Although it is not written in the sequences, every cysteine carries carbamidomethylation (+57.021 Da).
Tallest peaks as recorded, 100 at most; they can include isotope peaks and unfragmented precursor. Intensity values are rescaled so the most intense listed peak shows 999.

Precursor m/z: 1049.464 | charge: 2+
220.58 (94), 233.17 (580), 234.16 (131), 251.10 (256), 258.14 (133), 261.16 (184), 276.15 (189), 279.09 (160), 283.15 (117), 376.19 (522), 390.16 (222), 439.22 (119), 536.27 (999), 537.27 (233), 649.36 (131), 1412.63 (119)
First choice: FIDYFTEDEDSSLPYEK
ID confidence: 90%
Next best: none close
Backbone bonds with an ion: 7 of 16
Protein's organism: Streptococcus pneumoniae
Peak assignments:
a2	233.17
y2-18	258.14
b2	261.16
y2	276.15
b3	376.19
internal PYE	390.16
y3	439.22
y4	536.27
y4+i	537.27
y5	649.36
y12	1412.63

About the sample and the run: Sample from Streptococcus pneumoniae TIGR4. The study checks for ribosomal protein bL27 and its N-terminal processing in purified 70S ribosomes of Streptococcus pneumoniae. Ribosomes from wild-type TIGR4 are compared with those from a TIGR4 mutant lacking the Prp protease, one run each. Recorded for this sample: strain: TIGR4; material: purified 70S ribosome; extract: in-gel trypsin digest, three gel slices. Cleaved with trypsin. Tandem mass spectra were obtained on Q Exactive HF.